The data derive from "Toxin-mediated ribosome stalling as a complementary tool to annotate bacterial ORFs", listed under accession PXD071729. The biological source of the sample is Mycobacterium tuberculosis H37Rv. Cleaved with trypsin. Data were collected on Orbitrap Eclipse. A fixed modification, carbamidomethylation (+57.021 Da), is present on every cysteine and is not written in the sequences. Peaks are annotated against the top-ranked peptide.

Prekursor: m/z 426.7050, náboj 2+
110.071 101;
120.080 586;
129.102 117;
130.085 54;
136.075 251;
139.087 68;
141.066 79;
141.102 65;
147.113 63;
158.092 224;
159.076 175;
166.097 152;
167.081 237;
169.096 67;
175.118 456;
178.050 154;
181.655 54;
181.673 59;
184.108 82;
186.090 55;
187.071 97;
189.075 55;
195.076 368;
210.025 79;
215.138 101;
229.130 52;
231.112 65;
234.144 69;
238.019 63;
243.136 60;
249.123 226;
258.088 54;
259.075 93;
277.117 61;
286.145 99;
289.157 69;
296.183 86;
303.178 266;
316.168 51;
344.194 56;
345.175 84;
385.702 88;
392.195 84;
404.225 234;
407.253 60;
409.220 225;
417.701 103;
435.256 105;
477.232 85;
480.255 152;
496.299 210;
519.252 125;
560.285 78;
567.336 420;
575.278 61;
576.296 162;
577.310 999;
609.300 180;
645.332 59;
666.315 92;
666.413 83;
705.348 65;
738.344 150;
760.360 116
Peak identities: 120.080 F immonium, 158.092 y1-NH3, 175.118 y1, 258.088 b2-H2O, 259.075 b2-NH3, 289.157 y5 2+, 392.195 y3-NH3, 409.220 y3, 417.701 p-H2O 2+, 480.255 y4, 560.285 y5-NH3, 577.310 y5
Peptide call: QM[Oxidation]PAFSR
Assignment confidence: 98%
Precursor mass error: -0.6 ppm
Intensity explained: 34%
Cleavages seen: 4 of 6
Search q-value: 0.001
Species: Mycobacterium tuberculosis
Observed mass: 851.395 Da
Order not shown by the fragments: Q1-M2, F5-S6
Likely also present: NAFDTGAR [z=2] - 303.178 y3, 404.225 y4, 519.252 y5, 666.315 y6